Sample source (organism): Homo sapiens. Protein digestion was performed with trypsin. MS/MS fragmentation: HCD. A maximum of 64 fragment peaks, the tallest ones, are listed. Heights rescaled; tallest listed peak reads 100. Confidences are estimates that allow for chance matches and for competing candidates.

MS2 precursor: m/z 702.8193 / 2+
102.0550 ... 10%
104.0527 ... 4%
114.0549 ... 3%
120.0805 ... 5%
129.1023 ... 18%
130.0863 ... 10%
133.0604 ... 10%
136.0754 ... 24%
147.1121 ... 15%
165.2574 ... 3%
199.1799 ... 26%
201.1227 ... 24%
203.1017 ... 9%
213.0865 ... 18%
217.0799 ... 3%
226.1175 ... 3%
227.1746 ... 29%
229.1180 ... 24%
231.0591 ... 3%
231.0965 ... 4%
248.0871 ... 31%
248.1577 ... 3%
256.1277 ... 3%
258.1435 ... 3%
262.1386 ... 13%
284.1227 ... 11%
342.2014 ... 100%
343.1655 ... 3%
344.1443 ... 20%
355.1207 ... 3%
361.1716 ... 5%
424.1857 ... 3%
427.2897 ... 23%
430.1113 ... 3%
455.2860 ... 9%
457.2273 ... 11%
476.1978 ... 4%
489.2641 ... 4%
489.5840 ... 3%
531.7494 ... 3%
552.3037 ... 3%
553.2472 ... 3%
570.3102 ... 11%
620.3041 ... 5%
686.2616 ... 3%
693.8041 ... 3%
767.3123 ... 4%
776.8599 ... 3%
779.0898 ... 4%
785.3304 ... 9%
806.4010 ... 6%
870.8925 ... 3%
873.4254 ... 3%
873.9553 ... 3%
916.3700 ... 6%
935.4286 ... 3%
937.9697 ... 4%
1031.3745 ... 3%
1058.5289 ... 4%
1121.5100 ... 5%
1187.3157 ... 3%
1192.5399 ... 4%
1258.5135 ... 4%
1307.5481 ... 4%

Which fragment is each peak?
* 102.0550 = Imm-E
* 104.0527 = Imm-M
* 129.1023 = y1-H2O
* 130.0863 = y1-NH3
* 147.1121 = y1
* 213.0865 = b2
* 256.1277 = a3
* 262.1386 = y2
* 284.1227 = b3
* 489.2641 = y4
* 620.3041 = y5
* 686.2616 = b7
* 693.8041 = precursor-H2O 2+
* 767.3123 = b8-H2O
* 785.3304 = b8
* 806.4010 = y7
* 916.3700 = b9
* 1121.5100 = y10
* 1192.5399 = y11
* 1258.5135 = b12

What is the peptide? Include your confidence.
PN(+0.98)AGEESVMNLDK, probability 99%

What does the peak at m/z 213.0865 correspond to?
m/z 213.0865 is b2: the first 2 residues (PN), charge 1+.